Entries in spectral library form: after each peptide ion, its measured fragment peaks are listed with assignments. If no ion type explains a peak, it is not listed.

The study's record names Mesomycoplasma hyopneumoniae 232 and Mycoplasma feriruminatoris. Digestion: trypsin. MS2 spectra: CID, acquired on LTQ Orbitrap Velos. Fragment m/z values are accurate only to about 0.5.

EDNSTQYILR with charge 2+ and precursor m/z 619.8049
175.05(4) y1
227.01(4) b2-H2O
288.18(35) y2
341.18(23) b3-H2O
401.30(45) y3
428.15(16) b4-H2O
529.24(9) b5-H2O
547.24(5) b5
564.36(100) y4
565.40(11) y4+i
657.25(10) b6-H2O
675.31(9) b6
692.45(60) y5
693.41(9) y5+i
793.49(45) y6
794.56(8) y6+i
820.33(32) b7-H2O
880.53(19) y7
881.57(4) y7+i
933.37(20) b8-H2O
994.57(11) y8
1046.59(11) b9-H2O
1064.55(5) b9
Confidence: 99%